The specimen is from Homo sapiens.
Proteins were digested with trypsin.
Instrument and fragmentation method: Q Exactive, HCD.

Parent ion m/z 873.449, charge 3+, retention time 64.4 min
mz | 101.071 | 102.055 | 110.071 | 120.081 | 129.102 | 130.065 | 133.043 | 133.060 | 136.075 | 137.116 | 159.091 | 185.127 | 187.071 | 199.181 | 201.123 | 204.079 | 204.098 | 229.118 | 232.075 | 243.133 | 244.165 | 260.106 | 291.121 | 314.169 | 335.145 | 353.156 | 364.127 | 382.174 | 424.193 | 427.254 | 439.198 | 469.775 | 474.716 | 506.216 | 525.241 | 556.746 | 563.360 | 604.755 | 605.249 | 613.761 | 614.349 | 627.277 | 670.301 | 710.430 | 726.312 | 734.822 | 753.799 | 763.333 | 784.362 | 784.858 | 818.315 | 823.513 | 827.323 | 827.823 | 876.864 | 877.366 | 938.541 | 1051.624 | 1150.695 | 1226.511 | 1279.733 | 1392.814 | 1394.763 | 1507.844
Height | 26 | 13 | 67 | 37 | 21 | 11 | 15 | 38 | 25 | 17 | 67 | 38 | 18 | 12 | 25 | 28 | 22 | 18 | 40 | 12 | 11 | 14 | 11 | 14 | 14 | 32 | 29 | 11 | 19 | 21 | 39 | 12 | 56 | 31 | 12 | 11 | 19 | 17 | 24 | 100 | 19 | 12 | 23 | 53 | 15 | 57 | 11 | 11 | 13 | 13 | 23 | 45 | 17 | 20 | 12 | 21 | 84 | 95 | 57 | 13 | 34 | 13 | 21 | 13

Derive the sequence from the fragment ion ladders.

Precursor (3+) at m/z 873.449: neutral mass 2617.325 Da.

y series, C-terminal residue first, counted from water plus a proton (19.018):
y1 185.127: +166.109 = R(+10.01)
y2 314.169: +129.042 = E
y3 427.254: +113.085 = L/I
y4 563.360: +136.106 = K(+8.01)
y5 710.430: +147.070 = F
y6 823.513: +113.083 = L/I
y7 938.541: +115.028 = D
y8 1051.624: +113.083 = L/I
y9 1150.695: +99.071 = V
y10 1279.733: +129.038 = E
y11 1392.814: +113.081 = L/I
y12 1507.844: +115.030 = D
MH+ - last y ion: 1110.49 = residues not identified by this step

b series read N-terminus first; origin at a proton (1.007):
b 353.156: +352.149 = residues not identified by this step
b 424.193: +71.037 = A
b 525.241: +101.048 = T
b 1226.511: +701.270 = residues not identified by this step

Joining the ladders at b 525.241 and y 1507.844: 586.25 = residues not identified by this step

Result: [gap 352.149]AT[gap 586.25]DLEVLDLFK[Label:13C(6)15N(2)]LER[Label:13C(6)15N(4)], incomplete where a mass is shown. L is written for L/I.

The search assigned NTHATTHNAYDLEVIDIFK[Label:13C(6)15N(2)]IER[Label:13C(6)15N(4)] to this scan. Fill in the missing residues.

352.149: NTH, 352.150 by calculation
586.25: THNAY, 586.250 by calculation
Total: 2617.326 Da calculated, 2617.325 Da from the precursor.

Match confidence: 99%
Fragment annotation:
m/z 102.055: immonium E
m/z 110.071: immonium H
m/z 120.081: immonium F
m/z 136.075: immonium Y
m/z 185.127: y1
m/z 201.123: int(DL-28)
m/z 229.118: int(DL)
m/z 243.133: int(LE)
m/z 314.169: y2
m/z 335.145: b3-18
m/z 353.156: b3
m/z 382.174: b7(2+)
m/z 424.193: b4
m/z 427.254: y3
m/z 439.198: b8(2+)
m/z 469.775: y7(2+)
m/z 474.716: b9(2+)
m/z 525.241: b5
m/z 563.360: y4
m/z 604.755: b11-18(2+)
m/z 605.249: b11-17(2+)
m/z 613.761: b11(2+)
m/z 670.301: b12(2+)
m/z 710.430: y5
m/z 726.312: b13-17(2+)
m/z 734.822: b13(2+)
m/z 784.362: b14(2+)
m/z 784.858: b14(2+)+i
m/z 823.513: y6
m/z 938.541: y7
m/z 1051.624: y8
m/z 1150.695: y9
m/z 1226.511: b11
m/z 1279.733: y10
m/z 1392.814: y11
m/z 1507.844: y12